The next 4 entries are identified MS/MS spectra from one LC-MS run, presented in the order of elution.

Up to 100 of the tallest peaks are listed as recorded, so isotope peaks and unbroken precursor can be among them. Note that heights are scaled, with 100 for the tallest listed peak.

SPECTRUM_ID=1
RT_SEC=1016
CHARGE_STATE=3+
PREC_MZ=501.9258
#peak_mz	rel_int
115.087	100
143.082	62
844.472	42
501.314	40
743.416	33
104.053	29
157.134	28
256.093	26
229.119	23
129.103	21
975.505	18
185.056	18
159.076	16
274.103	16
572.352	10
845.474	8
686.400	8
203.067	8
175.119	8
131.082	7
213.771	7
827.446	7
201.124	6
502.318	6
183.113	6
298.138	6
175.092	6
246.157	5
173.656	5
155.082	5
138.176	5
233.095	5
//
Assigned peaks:
572.35	y5
686.40	y6 +N
743.42	y7 +G
844.47	y8 +T
975.51	y9 +M
143.08	b2 +AA
129.10	y1-H2O
827.45	y8-NH3
115.09	a2
131.08	int SA-CO
159.08	int SA
185.06	int DS-H2O
201.12	int LD-CO
203.07	int DS
229.12	int LD
233.10	int MT
256.09	int DSA-H2O
274.10	int DSA
104.05	M immonium
845.47	y8 iso1
Top hit: AALDSAMTGNAPTRK
Confidence: fairly high, 90%
Measured neutral mass: 1502.756 Da
Order taken from the database: L3-A6, A11-K15

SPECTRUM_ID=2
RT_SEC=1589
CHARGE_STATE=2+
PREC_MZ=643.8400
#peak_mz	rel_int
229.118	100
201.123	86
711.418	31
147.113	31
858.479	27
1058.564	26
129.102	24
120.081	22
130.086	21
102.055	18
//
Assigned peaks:
147.11	y1 +K
711.42	y7
858.48	y8 +F
1058.56	y10 +EA
229.12	b2 +VE
129.10	y1-H2O
130.09	y1-NH3
201.12	a2
102.06	E immonium
120.08	F immonium
Top hit: VEEAFSGHALVK
Confidence: fairly high, 90%
Measured neutral mass: 1285.665 Da
Order taken from the database: V1-E2, E3-A4, S6-V11

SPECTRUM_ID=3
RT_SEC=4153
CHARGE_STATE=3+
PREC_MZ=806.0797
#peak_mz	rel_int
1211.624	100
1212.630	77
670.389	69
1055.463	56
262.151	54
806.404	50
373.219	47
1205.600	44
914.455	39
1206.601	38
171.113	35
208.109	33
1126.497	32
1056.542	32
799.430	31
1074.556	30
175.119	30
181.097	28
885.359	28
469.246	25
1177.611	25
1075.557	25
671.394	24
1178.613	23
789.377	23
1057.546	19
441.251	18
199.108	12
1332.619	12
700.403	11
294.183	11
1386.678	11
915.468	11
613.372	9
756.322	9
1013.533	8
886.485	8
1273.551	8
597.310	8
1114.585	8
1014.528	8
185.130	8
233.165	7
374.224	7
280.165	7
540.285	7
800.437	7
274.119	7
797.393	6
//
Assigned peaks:
175.12	y1 +R
373.22	y3 +PT
670.39	y6 +PTV
799.43	y7 +E
914.46	y8 +D
1013.53	y9 +V
1114.59	y10 +T
1211.62	y11 +P
613.37	b5
700.40	b6 +S
886.49	b7 +W
1074.56	b9 +ST
1205.60	b10 +M
597.31	y11-H2O++
1056.54	b9-H2O
1386.68	b12-NH3
1177.61	a10
171.11	int PT-CO
181.10	int PT-H2O
199.11	int PT
274.12	int SW
374.22	y3 iso1
671.39	y6 iso1
800.44	y7 iso1
1014.53	y9 iso1
1057.55	b9-H2O iso1
1075.56	b9 iso1
1178.61	a10 iso1
1206.60	b10 iso1
1212.63	y11 iso1
Top hit: LRETISWSTMPTVDEPTVPTR
Confidence: high, 99%
Measured neutral mass: 2415.217 Da
Order taken from the database: L1-I5, S8-T9, P16-V18, P19-T20
Probably co-isolated: QPLFAGIEYSEDSR (2+, m/z 806.39): y2 262.15, y6 756.32, y7 885.36, y9 1055.46, y10 1126.50

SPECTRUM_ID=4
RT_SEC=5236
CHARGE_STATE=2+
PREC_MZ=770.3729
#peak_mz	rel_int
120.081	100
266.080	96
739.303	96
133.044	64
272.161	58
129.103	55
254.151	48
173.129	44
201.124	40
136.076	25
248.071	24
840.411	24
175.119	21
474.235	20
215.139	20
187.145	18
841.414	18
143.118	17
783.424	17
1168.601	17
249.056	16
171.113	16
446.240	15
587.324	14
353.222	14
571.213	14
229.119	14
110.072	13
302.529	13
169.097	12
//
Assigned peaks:
266.08	y2 +C(cam)S
571.21	y5 +TGF
739.30	y7 +PA
171.11	b2 +GI
272.16	b3 +T
248.07	y2-H2O
254.15	b3-H2O
353.22	b4-H2O
783.42	b8-H2O
143.12	a2
169.10	int PA
173.13	int TV-CO
187.15	int IT-CO
201.12	int TV
215.14	int IT
474.24	int PATGF
120.08	F immonium
133.04	C(cam) immonium
Top hit: GITVTDTLPATGFC(cam)S
Confidence: fairly high, 90%
Measured neutral mass: 1538.731 Da
Order taken from the database: G1-I2, V4-L8, P9-A10, T11-F13, C14-S15

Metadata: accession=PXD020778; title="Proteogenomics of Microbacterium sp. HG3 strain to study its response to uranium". Sample: Microbacterium sp. Experimental condition: strain: HG3. Digestion was done with trypsin. Instrument for these spectra: Q Exactive HF.